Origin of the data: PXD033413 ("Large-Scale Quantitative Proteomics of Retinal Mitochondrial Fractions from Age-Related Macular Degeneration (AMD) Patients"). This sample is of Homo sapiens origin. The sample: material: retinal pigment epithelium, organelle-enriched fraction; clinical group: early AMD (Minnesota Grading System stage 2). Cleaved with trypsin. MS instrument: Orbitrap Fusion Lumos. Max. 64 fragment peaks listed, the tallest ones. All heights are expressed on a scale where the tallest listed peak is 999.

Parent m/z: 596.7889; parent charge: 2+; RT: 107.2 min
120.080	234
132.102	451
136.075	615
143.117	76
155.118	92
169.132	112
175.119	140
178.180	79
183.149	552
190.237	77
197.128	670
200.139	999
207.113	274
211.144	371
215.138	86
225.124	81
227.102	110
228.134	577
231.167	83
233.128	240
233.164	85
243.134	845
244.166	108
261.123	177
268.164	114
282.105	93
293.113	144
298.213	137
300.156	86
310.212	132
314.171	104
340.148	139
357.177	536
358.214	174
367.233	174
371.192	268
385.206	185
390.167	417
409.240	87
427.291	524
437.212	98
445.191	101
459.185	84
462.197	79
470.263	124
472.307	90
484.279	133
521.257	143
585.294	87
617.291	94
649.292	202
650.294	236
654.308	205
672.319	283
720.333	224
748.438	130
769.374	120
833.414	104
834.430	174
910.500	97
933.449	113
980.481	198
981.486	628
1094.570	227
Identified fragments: y1 (132.102) | y4 (521.257) | b2 (228.134) | b3 (357.177) | b4 (470.263) | b5 (585.294) | b6 (672.319) | b7 (769.374) | y2-H2O (243.134) | b3-NH3 (340.148) | b6-H2O (654.308) | a2 (200.139) | internal PYE (390.167) | internal EIDS (445.191) | imm. Y (136.075)
Candidate: NIEIDSPYEI (prob. 0.99)
Modified residues: none; Calculated monoisotopic mass: 1191.5659 Da; Mass error: -2.3 ppm; Intensity explained: 39%; Bonds covered: 7 of 9; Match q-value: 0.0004; Protein match: Dolichyl-diphosphooligosaccharide--protein glycosyltransferase subunit 1 (RPN1, P04843); Protein positions: 380-389; Neutral mass: 1191.563 Da; Peptide ends: one end was not made by the enzyme; Stretches of unproven order: N1-I2, Y8-E9